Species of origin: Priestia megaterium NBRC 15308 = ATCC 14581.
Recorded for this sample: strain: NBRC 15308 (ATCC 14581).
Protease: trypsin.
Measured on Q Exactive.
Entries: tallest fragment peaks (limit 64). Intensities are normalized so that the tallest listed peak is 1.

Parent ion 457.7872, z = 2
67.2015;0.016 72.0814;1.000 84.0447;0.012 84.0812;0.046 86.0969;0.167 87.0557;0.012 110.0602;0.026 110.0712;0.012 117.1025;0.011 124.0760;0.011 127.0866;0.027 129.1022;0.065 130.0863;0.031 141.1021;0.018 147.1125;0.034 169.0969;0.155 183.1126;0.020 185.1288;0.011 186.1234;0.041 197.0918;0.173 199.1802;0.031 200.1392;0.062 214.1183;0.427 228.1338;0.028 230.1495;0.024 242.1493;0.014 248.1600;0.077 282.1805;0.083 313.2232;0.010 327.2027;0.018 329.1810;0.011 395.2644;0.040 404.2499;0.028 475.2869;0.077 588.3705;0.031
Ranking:
#1 VNIIAGVTK - very high, 99%
Theoretical neutral mass: 913.5597 Da | Precursor mass error: +0.2 ppm | Matched intensity: 83% | Bonds covered: 6 of 8 | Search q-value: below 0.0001 | Species: Priestia megaterium | Observed mass: 913.560 Da | Residues whose order the peaks leave open: V1-N2, G6-V7
Fragment annotation: {"147.11": "y1", "248.16": "y2", "404.25": "y4", "475.29": "y5", "588.37": "y6", "214.12": "b2", "327.20": "b3", "129.10": "y1-18", "130.09": "y1-17", "230.15": "y2-18", "197.09": "b2-17", "186.12": "a2", "185.13": "int. IA", "200.14": "int. NI-28", "228.13": "int. NI", "242.15": "int. IAG", "329.18": "int. AGVT", "72.08": "imm. V", "84.08": "imm. K-17", "86.10": "imm. L/I", "87.06": "imm. N"}